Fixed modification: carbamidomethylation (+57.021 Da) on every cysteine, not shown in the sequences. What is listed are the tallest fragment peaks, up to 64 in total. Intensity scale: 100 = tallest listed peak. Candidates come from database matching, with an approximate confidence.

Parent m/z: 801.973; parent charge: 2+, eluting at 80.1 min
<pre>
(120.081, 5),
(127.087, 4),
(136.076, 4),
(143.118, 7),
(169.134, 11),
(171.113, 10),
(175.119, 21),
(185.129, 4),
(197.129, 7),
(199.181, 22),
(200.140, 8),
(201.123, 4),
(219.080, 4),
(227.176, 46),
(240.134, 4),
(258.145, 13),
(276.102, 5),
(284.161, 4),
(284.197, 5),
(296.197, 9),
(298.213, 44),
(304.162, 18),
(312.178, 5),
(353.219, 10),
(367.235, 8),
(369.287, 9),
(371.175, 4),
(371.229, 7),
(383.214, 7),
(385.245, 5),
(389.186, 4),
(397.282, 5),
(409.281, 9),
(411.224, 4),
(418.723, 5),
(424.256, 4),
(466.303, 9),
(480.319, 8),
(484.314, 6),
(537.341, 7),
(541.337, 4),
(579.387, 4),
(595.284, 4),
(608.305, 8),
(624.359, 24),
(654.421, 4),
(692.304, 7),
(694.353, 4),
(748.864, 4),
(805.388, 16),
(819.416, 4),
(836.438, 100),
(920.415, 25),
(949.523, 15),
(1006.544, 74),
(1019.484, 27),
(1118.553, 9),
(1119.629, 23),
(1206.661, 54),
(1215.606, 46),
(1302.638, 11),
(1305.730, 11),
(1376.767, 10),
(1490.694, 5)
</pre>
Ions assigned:
175.12  y1
312.18  y2
383.21  y3
624.36  y5
836.44  y7
418.72  y7^2
949.52  y8
1006.54  y9
1119.63  y10
1206.66  y11
1305.73  y12
1376.77  y13
227.18  b2
298.21  b3
397.28  b4
484.31  b5
654.42  b7
819.42  y7-17
466.30  b5-18
579.39  b6-18
199.18  a2
369.29  a4
143.12  internal-AV-28
171.11  internal-AV
185.13  internal-LA
201.12  internal-SL
240.13  internal-AVS-18
258.15  internal-AVS
284.20  internal-LAV
371.23  internal-LAVS
ID: LLAVSLGLPDQIAHR
Posterior probability: 99%
PTMs: none
Elemental formula: C72H123N21O20
Bond coverage: 11 of 14
Source protein: GMP synthase [glutamine-hydrolyzing] subunit B (guaA_1, A0A2L1C854)
Neutral mass: 1601.931 Da

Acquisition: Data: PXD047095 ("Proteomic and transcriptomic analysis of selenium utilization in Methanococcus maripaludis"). The biological material was derived from Methanococcus maripaludis. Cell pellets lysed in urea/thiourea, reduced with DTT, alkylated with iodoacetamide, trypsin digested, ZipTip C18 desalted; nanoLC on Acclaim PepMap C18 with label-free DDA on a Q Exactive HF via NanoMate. Sample details: strain: JJ (DSM 2067); genome: CP026606; material: cells; medium: McSe medium. Proteins were proteolysed with trypsin. Note that fragmentation was by HCD.